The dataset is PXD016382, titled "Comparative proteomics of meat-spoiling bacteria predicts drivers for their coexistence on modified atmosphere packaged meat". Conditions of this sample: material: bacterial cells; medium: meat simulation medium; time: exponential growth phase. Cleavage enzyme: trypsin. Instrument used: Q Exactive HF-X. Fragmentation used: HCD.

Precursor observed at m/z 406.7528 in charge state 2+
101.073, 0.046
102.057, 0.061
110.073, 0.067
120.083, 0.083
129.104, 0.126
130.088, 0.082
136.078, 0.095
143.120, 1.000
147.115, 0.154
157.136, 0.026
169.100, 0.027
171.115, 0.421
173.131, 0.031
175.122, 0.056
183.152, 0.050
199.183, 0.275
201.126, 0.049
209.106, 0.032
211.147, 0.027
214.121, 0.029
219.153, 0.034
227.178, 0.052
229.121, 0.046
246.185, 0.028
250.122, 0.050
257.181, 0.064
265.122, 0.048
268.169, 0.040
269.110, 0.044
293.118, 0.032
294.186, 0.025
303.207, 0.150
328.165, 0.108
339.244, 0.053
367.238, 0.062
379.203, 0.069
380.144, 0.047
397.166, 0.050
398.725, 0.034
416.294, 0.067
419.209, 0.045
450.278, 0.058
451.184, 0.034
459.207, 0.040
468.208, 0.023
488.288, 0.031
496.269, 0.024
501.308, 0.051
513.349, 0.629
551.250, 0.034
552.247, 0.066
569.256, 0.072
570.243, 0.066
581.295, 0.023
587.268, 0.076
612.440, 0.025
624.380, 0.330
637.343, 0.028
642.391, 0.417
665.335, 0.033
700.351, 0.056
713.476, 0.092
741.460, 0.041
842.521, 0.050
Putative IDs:
- AVEPLGVK, 0.99
Chemical formula: C37H65N9O11 | Calculated monoisotopic mass: 811.4804 Da | Precursor error: +13.1 ppm | Bond coverage: 7 of 7 | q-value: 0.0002 | Neutral mass: 811.491 Da | Order not fixed by the main ion series: none
Explained peaks:
Imm-E	102.057
y1-H2O	129.104
y1-NH3	130.088
a2	143.120
y1	147.115
b2	171.115
PL-CO internal	183.152
VE-CO internal	201.126
PL internal	211.147
VE internal	229.121
y2	246.185
PLG internal	268.169
y3	303.207
PLGV internal	367.238
b4-H2O	379.203
y4	416.294
y5	513.349
y6-H2O	624.380
y6	642.391
y7	741.460